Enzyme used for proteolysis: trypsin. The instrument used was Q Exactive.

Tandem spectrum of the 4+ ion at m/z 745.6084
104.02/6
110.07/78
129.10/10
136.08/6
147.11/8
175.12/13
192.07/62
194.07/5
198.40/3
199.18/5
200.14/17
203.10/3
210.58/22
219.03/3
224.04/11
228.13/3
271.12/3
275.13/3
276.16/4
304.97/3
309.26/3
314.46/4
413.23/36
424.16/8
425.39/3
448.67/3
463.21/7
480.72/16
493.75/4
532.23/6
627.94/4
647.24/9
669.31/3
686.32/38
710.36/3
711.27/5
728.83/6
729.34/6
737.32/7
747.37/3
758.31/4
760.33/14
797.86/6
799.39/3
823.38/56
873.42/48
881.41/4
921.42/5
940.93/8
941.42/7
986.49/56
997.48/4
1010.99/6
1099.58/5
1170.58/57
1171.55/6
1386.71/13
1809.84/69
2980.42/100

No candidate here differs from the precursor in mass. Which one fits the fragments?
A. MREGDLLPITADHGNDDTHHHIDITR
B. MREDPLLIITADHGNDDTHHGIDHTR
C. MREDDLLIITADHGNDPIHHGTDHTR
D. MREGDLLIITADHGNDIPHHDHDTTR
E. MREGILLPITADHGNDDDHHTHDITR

C
Matched b and y fragment ions: 2 for A, 3 for B, 18 for C, 3 for D and 2 for E.

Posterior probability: 0.99
Ion assignments:
- H immonium, 110.07
- y1, 175.12
- b2-NH3, 271.12
- HH internal, 275.13
- y2, 276.16
- y3, 413.23
- DHGN internal, 424.16
- y8^2, 480.72
- b8^2, 493.75
- b5, 647.24
- y6, 686.32
- y13^2, 728.83
- b6, 760.33
- y7, 823.38
- b7, 873.42
- y17^2, 940.93
- b8, 986.49
- y18^2, 997.48
- b9, 1099.58
- y10, 1170.58
- b12, 1386.71
- b16, 1809.84